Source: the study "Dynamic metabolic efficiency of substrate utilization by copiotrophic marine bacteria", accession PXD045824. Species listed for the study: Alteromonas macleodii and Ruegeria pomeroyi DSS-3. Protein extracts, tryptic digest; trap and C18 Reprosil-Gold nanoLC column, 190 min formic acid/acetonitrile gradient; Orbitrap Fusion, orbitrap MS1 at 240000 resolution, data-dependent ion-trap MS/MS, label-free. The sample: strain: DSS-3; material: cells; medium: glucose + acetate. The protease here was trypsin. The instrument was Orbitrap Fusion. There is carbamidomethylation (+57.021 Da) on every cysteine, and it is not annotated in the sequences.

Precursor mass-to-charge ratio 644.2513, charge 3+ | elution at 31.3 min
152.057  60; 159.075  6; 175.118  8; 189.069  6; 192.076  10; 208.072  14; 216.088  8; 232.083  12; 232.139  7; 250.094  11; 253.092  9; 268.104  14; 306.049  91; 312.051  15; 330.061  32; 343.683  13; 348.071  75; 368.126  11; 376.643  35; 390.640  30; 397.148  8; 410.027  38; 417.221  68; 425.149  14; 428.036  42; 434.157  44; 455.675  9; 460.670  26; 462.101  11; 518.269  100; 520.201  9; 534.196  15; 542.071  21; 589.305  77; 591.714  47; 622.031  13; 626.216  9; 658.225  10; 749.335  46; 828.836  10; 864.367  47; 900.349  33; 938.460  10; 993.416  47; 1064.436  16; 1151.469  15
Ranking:
#1 MGSHDDHSAEDCATGQGR | 0.99
Molecular formula: C72H111N27O32S2; Calculated mass: 1929.7330 Da; Source protein: Alkylphosphonate utilization protein PhnM, putative (SPO0891, Q5LV11); Residues: 223-240; Taxon: Ruegeria pomeroyi
Ions assigned: [(518.27, "y5"), (589.31, "y6"), (417.22, "y4"), (993.42, "y9"), (864.37, "y8"), (591.71, "b11^2"), (749.34, "y7"), (434.16, "b8^2"), (900.35, "y17^2"), (390.64, "b7^2"), (460.67, "b9-18^2"), (1064.44, "y10"), (1151.47, "y11"), (534.20, "b10^2"), (425.15, "b8-18^2"), (253.09, "internal HD"), (175.12, "y1"), (397.15, "internal GSHD"), (232.14, "y2"), (189.07, "b2"), (159.08, "internal SA")]